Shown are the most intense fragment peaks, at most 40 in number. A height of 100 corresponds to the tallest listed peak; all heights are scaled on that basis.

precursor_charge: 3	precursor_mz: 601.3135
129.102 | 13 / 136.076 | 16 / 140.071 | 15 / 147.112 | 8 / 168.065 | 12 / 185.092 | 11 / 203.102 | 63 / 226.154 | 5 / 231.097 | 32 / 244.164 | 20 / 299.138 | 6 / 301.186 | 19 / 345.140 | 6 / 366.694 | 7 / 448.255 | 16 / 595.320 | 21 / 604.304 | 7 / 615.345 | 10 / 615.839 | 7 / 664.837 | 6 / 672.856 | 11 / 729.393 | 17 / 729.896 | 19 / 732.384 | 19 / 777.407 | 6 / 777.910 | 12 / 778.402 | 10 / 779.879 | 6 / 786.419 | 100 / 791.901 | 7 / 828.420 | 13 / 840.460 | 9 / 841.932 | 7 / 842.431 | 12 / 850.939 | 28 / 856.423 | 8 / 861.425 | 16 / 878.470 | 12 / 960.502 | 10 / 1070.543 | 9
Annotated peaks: y13^2 786.42; a2 203.10; b2 231.10; y14^2 850.94; y5 595.32; y2 244.16; y6 732.38; y12^2 isotope 729.90; y3 301.19; y12^2 729.39; y7 861.43; y4 448.26; y1-18 129.10; b7 828.42; y14-17^2 842.43; y13-17^2 777.91; y11^2 672.86; y10^2 615.35; b9 1070.54; y1 147.11; y6^2 366.69; y14-18^2 841.93; b10^2 604.30; b13^2 779.88; y13-18^2 777.41; b3 345.14; y2-18 226.15
Proposed sequence: TENLDRVIEHFFGPK, probability 0.99
Elemental formula: C82H124N22O24; Calculated mass: 1800.9159 Da; Precursor error: +1.5 ppm; Matched intensity: 80%; Backbone bonds with an ion: 13 of 14; Source protein: Apolipophorins (100120378, A0A7M7G5E8); Residues: 666-680; Order not fixed by the main ion series: R6-V7

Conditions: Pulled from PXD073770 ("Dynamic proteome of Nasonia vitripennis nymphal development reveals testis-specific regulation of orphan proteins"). This sample is of Nasonia vitripennis origin. enzyme=trypsin. MS used: Q Exactive HF.